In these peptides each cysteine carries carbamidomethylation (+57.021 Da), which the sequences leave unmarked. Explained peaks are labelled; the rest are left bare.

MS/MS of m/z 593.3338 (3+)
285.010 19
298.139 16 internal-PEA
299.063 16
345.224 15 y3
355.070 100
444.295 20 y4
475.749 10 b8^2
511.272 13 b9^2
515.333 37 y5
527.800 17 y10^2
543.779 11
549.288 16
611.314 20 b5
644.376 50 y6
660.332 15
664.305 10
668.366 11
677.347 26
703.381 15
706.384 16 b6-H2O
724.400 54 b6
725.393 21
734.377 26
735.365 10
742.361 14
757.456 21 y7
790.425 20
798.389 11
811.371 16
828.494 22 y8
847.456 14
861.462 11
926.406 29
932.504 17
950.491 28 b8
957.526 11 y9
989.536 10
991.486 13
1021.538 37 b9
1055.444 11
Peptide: ELRPDIPEALEAVVAR
Probability: 0.99
Precursor error: +3.5 ppm
Share of listed intensity explained: 46%
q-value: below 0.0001
Protein's organism: Myxococcus xanthus
Neutral mass: 1776.980 Da

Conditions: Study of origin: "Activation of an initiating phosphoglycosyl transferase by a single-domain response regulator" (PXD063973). Biological source: Myxococcus xanthus DK 1622. Recorded for this sample: strain: DK1622 background; material: cells. The proteins were cleaved with trypsin. MS/MS on Orbitrap Exploris 480, fragmentation by HCD.